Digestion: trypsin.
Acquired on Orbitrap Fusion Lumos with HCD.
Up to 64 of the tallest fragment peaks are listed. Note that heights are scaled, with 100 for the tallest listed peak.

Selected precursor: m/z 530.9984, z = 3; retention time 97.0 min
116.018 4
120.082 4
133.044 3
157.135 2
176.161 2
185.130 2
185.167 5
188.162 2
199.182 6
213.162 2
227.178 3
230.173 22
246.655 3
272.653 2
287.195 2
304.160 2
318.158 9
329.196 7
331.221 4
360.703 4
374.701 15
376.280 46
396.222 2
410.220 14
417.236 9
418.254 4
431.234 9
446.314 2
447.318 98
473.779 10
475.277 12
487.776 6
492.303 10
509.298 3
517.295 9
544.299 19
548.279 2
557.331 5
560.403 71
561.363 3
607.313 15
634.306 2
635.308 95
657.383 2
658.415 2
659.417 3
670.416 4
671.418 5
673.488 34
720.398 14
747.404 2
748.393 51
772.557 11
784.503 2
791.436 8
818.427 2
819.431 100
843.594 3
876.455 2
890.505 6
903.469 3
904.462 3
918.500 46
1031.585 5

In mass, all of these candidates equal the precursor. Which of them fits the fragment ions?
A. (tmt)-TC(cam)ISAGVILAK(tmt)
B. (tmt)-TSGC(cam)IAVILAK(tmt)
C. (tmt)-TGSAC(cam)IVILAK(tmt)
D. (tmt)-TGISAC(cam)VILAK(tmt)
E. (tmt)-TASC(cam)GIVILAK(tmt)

B, namely (tmt)-TSGC(cam)IAVILAK(tmt). b and y ions that find a matching peak: 9 for A, 14 for B, 10 for C, 9 for D and 9 for E.

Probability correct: 99%
Fragment ions: 819.431 is b6, 447.318 is y2, 635.308 is b4, 560.403 is y3, 748.393 is b5, 376.280 is y1, 918.500 is b7, 673.488 is y4, 230.173 is tag ion, 607.313 is a4, 720.398 is a5, 475.277 is b3, 772.557 is y5, 791.436 is a6, 199.182 is int IL-CO, 890.505 is a7, 1031.585 is b8, 185.167 is int VI-CO, 418.254 is b2, 331.221 is b1, 133.044 is imm(C(cam)), 227.178 is int IL, 843.594 is y6, 213.162 is int VI, 185.130 is int IA, 157.135 is int IA-CO